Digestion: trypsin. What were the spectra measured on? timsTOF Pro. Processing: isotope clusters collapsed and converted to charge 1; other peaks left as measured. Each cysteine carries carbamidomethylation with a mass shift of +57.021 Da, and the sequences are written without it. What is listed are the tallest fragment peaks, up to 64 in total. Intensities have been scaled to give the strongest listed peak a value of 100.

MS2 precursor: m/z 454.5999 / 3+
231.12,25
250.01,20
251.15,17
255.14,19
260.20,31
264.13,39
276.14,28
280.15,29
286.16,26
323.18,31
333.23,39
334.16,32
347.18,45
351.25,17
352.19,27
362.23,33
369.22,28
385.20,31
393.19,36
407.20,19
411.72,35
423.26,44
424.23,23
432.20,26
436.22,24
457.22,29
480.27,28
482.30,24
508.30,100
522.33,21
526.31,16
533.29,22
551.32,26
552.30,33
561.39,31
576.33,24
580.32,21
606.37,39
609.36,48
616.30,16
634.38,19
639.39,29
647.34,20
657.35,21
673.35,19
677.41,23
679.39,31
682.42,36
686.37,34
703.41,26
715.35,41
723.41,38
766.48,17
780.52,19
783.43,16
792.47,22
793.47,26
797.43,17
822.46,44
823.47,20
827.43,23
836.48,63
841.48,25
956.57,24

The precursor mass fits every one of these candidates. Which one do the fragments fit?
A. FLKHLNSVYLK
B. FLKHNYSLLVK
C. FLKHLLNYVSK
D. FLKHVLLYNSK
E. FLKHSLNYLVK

A: FLKHLNSVYLK. b and y ions matched to peaks: 8 for A, 3 for B, 5 for C, 3 for D and 4 for E.

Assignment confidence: very strong
Ions assigned: 260.20 y2, 423.26 y3, 522.33 y4, 609.36 y5, 723.41 y6, 836.48 y7, 526.31 b4, 639.39 b5, 508.30 b4-18, 822.46 b7-18